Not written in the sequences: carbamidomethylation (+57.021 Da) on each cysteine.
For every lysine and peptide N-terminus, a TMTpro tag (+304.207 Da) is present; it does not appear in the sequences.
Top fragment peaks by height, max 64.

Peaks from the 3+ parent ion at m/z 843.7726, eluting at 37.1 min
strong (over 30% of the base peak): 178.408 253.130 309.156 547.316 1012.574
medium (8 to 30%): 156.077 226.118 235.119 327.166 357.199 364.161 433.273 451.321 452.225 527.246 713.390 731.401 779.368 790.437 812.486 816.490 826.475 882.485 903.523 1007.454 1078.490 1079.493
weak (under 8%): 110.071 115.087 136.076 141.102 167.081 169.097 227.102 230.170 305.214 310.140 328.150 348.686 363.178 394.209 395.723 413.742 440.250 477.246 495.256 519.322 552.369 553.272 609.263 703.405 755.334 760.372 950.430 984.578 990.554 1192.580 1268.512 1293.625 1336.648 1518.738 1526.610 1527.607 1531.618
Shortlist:
* QNPSLPAPQTLAGGNPETAQPH, very high
Mods: only the fixed ones
Share of listed intensity explained: 54%
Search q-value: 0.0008
Source protein: Rho GTPase-activating protein 17 (ARHGAP17, Q68EM7)
Order not shown by the fragments: P3-S4, L5-A7, P8-L11, G14-N15, P16-E17, A19-Q20
Marked peaks: 156.08 -> y1+ +H, 253.13 -> y2+ +P, 452.23 -> y4+ +AQ, 553.27 -> y5+ +T, 779.37 -> y7+ +PE, 950.43 -> y9+ +GN, 1007.45 -> y10+ +G, 1078.49 -> y11+ +A, 433.27 -> b1+ +Q, 547.32 -> b2+ +N, 731.40 -> b4+ +PS, 1012.57 -> b7+ +LPA, 235.12 -> y2-H2O+, 363.18 -> y3-H2O+, 364.16 -> y3-NH3+, 713.39 -> b4-H2O+, 826.48 -> b5-H2O+, 519.32 -> a2+, 703.41 -> a4+, 984.58 -> a7+, 309.16 -> internal PQT-H2O, 310.14 -> internal PET-H2O, 327.17 -> internal PQT, 328.15 -> internal PET, 394.21 -> internal PAPQ, 440.25 -> internal PQTL, 495.26 -> internal PAPQT, 527.25 -> internal PETAQ, 110.07 -> H immonium, 305.21 -> whole tag

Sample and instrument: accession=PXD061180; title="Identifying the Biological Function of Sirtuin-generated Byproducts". The sample under study is from Homo sapiens. Digestion: trypsin. MS2 spectra: HCD, acquired on Orbitrap Fusion Lumos.